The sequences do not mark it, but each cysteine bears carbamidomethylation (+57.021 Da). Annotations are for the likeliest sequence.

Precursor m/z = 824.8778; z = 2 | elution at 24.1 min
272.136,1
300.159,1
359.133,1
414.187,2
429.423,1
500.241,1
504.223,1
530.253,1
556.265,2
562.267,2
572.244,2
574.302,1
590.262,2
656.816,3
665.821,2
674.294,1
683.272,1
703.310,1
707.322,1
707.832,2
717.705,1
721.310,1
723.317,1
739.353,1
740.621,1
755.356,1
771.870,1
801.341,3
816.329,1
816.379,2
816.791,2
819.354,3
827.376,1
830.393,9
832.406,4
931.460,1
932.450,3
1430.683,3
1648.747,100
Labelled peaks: 830.393 -> y8; 931.460 -> y9; 530.253 -> y10++; 1430.683 -> y15; 590.262 -> b7; 819.354 -> b9; 723.317 -> b15++; 656.816 -> y14-NH3++; 707.322 -> y15-NH3++; 359.133 -> b4-H2O; 572.244 -> b7-H2O; 801.341 -> b9-H2O; 562.267 -> a7; 816.379 -> precursor-NH3++; 1648.747 -> precursor
Likeliest peptide: SMTGGGVQTPGFMGHGK, 90%
Modified residues: none
Explained intensity: 78%
Neutral mass: 1647.741 Da
Cleavage: one end was not made by the enzyme
Residues whose order the peaks leave open: S1-M2, T3-V7, P10-H15, G16-K17

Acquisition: For digestion, trypsin was used.